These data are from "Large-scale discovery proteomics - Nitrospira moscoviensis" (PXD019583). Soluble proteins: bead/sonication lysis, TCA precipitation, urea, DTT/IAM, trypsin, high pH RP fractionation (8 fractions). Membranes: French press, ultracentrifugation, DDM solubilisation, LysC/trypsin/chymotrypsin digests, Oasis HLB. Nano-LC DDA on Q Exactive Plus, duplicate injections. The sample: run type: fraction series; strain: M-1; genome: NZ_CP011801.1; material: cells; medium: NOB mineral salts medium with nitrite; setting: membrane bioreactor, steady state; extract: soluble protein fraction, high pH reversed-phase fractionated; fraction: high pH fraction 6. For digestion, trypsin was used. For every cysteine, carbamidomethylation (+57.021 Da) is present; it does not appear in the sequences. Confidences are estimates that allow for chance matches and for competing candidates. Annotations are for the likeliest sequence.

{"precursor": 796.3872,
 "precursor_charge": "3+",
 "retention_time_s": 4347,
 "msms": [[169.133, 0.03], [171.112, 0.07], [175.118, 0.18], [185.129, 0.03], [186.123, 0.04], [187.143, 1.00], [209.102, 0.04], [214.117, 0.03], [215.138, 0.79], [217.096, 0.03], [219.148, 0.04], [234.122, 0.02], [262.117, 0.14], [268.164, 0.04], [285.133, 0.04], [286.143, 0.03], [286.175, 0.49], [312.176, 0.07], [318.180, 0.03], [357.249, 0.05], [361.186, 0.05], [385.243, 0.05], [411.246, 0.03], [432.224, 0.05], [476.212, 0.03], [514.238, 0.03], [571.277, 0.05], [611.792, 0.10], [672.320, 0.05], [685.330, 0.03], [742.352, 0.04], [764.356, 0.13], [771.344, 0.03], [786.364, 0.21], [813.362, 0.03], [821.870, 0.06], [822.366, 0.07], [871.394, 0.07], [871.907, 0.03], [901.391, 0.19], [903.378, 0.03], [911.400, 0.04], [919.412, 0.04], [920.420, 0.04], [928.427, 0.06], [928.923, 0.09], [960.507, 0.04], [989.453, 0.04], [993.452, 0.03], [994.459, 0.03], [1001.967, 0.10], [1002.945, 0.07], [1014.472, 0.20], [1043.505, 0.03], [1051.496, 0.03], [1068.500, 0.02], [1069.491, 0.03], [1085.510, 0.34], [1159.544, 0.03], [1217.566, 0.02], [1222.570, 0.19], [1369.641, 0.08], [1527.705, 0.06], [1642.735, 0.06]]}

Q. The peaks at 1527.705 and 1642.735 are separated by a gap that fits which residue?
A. The step is 115.030; aspartate (D) has residue mass 115.027 and matches it.

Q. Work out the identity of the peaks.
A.
ion	m/z
y1 +R	175.118
y2 +H	312.176
y3 +V	411.246
y4 +C	571.277
y4^2	286.143
y5 +T	672.320
y6 +N	786.364
y7 +D	901.391
y8 +I	1014.472
y9 +A	1085.510
y10 +H	1222.570
y10^2	611.792
y11 +F	1369.641
y11^2	685.330
y13 +GT	1527.705
y13^2	764.356
y14 +D	1642.735
y14^2	821.870
y15^2 +V	871.394
y16^2 +N	928.427
y17^2 +F	1001.967
y18^2 +V	1051.496
b2 +TL	215.138
b3 +A	286.175
b4 +V	385.243
y14-17^2	813.362
y16-18^2	919.412
y17-17^2	993.452
b3-18	268.164
a2	187.143
a4	357.249
int(AV)	171.112
int(LA)	185.129
int(NV-28)	186.123
int(HA)	209.102
int(NV)	214.117
int(FN-28)	234.122
int(FN)	262.117
int(FH)	285.133
int(AVF)	318.180
int(VFN)	361.186
int(AVFN)	432.224
int(FNVD)	476.212
y14^2 13C	822.366
y16^2 13C	928.923

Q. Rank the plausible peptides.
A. TLAVFNVDGTFHAIDNTCVHR
Probability correct: 0.99

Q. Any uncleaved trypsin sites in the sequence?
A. Zero missed sites.

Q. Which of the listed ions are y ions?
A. y1, y2, y3, y4, y5, y6, y7, y8, y9, y10, y11, y13, y14, y15, y16, y17 and y18.

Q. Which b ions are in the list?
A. b2, b3 and b4.